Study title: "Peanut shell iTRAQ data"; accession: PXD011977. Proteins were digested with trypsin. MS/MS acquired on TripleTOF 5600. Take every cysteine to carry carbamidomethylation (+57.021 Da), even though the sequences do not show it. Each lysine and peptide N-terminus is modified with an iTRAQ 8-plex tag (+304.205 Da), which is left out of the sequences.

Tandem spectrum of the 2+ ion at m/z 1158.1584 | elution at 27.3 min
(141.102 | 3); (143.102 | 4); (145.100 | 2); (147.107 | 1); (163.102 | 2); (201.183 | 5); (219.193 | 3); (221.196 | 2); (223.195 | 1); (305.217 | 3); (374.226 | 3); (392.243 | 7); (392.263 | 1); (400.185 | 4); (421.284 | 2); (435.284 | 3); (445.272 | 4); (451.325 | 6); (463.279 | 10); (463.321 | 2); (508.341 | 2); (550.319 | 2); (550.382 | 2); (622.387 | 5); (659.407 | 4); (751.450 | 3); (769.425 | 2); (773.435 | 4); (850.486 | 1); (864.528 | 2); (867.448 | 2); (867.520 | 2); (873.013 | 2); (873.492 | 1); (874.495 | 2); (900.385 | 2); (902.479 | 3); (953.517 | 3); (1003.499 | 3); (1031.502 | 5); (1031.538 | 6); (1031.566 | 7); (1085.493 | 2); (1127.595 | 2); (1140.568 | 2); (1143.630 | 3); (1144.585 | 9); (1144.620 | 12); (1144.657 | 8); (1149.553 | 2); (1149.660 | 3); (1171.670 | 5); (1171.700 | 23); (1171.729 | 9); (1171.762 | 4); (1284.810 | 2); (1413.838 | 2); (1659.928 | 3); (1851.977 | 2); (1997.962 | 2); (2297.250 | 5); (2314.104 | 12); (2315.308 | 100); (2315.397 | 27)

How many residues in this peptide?
Its length is 17 residues.

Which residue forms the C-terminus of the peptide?
K, lysine.

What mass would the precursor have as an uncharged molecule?
Applying (m/z − 1.00728) × 2 yields 2314.302 Da.

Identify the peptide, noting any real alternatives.
SAPVNEEIPPLLEGGGK
Confidence in the match: confident, 99%
Other contenders: none close

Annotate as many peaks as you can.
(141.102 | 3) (?); (143.102 | 4) (?); (145.100 | 2) (?); (147.107 | 1) (?); (163.102 | 2) (?); (201.183 | 5) (?); (219.193 | 3) (?); (221.196 | 2) (?); (223.195 | 1) (?); (305.217 | 3) (?); (374.226 | 3) (?); (392.243 | 7) (b1); (392.263 | 1) (?); (400.185 | 4) (?); (421.284 | 2) (int(IPPL)); (435.284 | 3) (a2); (445.272 | 4) (b2-H2O); (451.325 | 6) (y1); (463.279 | 10) (b2); (463.321 | 2) (?); (508.341 | 2) (y2); (550.319 | 2) (?); (550.382 | 2) (?); (622.387 | 5) (y4); (659.407 | 4) (b4); (751.450 | 3) (?); (769.425 | 2) (?); (773.435 | 4) (b5); (850.486 | 1) (?); (864.528 | 2) (?); (867.448 | 2) (?); (867.520 | 2) (?); (873.013 | 2) (?); (873.492 | 1) (?); (874.495 | 2) (a6); (900.385 | 2) (?); (902.479 | 3) (b6); (953.517 | 3) (y16-H2O 2+); (1003.499 | 3) (?); (1031.502 | 5) (?); (1031.538 | 6) (b7); (1031.566 | 7) (?); (1085.493 | 2) (?); (1127.595 | 2) (b8-NH3); (1140.568 | 2) (?); (1143.630 | 3) (?); (1144.585 | 9) (?); (1144.620 | 12) (b8); (1144.657 | 8) (?); (1149.553 | 2) (?); (1149.660 | 3) (prec-NH3 2+); (1171.670 | 5) (?); (1171.700 | 23) (y9); (1171.729 | 9) (?); (1171.762 | 4) (?); (1284.810 | 2) (?); (1413.838 | 2) (y11); (1659.928 | 3) (?); (1851.977 | 2) (?); (1997.962 | 2) (?); (2297.250 | 5) (?); (2314.104 | 12) (?); (2315.308 | 100) (prec); (2315.397 | 27) (?)